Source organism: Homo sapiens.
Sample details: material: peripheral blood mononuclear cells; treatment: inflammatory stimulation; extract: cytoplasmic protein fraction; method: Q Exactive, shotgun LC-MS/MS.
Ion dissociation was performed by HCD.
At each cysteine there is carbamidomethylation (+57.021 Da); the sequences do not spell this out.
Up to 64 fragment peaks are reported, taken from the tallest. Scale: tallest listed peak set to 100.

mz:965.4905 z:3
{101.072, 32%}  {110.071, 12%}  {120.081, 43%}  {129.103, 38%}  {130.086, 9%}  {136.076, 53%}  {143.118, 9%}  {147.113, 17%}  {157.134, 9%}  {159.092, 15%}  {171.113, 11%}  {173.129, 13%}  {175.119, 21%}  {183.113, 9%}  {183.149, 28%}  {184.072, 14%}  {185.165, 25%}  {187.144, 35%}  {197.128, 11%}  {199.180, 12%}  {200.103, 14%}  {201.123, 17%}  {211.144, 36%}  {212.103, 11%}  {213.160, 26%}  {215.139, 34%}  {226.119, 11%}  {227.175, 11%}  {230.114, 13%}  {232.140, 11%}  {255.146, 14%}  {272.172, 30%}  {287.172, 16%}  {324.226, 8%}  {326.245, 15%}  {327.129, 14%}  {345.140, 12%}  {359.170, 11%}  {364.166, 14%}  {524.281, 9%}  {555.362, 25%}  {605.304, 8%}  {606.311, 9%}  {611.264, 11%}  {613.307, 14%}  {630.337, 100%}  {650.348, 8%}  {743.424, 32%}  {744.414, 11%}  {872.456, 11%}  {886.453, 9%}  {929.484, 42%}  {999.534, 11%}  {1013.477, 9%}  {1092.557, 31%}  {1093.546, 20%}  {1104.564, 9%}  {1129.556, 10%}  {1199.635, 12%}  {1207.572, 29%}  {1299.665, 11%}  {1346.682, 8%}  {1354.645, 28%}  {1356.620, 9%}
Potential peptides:
* GSGLGGLTDKLTQAQIFDYGEIPNFPR, probability 90%
Modifications: none
Chemical formula: C130H200N34O41
Calculated mass: 2893.4610 Da
Protein: Purine nucleoside phosphorylase (PNP, P00491)
Protein positions: 32-58
Precursor neutral mass: 2893.450 Da
Order not shown by the fragments: G1-K10, T12-A14, Q15-I16, P23-F25
Marked peaks:
{101.072, 32%} [imm. Q]  {110.071, 12%} [n/a]  {120.081, 43%} [imm. F]  {129.103, 38%} [n/a]  {130.086, 9%} [n/a]  {136.076, 53%} [imm. Y]  {143.118, 9%} [int(GL-CO)]  {147.113, 17%} [n/a]  {157.134, 9%} [n/a]  {159.092, 15%} [n/a]  {171.113, 11%} [int(GL)]  {173.129, 13%} [n/a]  {175.119, 21%} [y1]  {183.113, 9%} [n/a]  {183.149, 28%} [int(IP-CO)]  {184.072, 14%} [b3-H2O]  {185.165, 25%} [n/a]  {187.144, 35%} [int(LT-CO)]  {197.128, 11%} [int(LT-H2O)]  {199.180, 12%} [n/a]  {200.103, 14%} [int(QA)]  {201.123, 17%} [n/a]  {211.144, 36%} [int(IP)]  {212.103, 11%} [int(PN)]  {213.160, 26%} [n/a]  {215.139, 34%} [int(LT)]  {226.119, 11%} [n/a]  {227.175, 11%} [n/a]  {230.114, 13%} [int(TQ)]  {232.140, 11%} [n/a]  {255.146, 14%} [y2-NH3]  {272.172, 30%} [y2]  {287.172, 16%} [n/a]  {324.226, 8%} [n/a]  {326.245, 15%} [n/a]  {327.129, 14%} [n/a]  {345.140, 12%} [n/a]  {359.170, 11%} [int(PNF)]  {364.166, 14%} [n/a]  {524.281, 9%} [b7-H2O]  {555.362, 25%} [n/a]  {605.304, 8%} [n/a]  {606.311, 9%} [b13-NH3++]  {611.264, 11%} [n/a]  {613.307, 14%} [y5-NH3]  {630.337, 100%} [y5]  {650.348, 8%} [b14++]  {743.424, 32%} [y6]  {744.414, 11%} [n/a]  {872.456, 11%} [y7]  {886.453, 9%} [b10]  {929.484, 42%} [y8]  {999.534, 11%} [b11]  {1013.477, 9%} [n/a]  {1092.557, 31%} [y9]  {1093.546, 20%} [n/a]  {1104.564, 9%} [n/a]  {1129.556, 10%} [n/a]  {1199.635, 12%} [n/a]  {1207.572, 29%} [y10]  {1299.665, 11%} [n/a]  {1346.682, 8%} [n/a]  {1354.645, 28%} [y11]  {1356.620, 9%} [n/a]